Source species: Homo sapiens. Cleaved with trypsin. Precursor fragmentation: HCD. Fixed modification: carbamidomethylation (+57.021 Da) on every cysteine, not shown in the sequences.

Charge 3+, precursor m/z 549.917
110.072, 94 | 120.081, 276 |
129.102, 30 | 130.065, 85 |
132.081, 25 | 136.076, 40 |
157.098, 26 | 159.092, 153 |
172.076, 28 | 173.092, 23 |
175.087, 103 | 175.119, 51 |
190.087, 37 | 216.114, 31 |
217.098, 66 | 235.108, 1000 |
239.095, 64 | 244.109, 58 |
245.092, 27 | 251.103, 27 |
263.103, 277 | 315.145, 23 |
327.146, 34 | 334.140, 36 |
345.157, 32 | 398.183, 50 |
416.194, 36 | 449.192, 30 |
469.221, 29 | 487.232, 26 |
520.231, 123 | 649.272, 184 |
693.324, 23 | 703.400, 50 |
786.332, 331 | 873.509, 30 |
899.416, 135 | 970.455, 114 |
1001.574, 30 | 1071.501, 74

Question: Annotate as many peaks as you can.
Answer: 175.12 is y1, 449.19 is y3, 520.23 is y4, 649.27 is y5, 786.33 is y6, 899.42 is y7, 970.46 is y8, 1071.50 is y9, 693.32 is y12++, 263.10 is b2, 334.14 is b3, 245.09 is b2-H2O, 235.11 is a2, 173.09 is internal TA, 216.11 is internal GW-CO, 244.11 is internal GW, 315.15 is internal AGW, 327.15 is internal GWT-H2O, 345.16 is internal GWT, 416.19 is internal AGWT, 110.07 is Imm-H, 120.08 is Imm-F, 159.09 is Imm-W

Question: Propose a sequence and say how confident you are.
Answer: DFAGWTALHEACNR (0.99)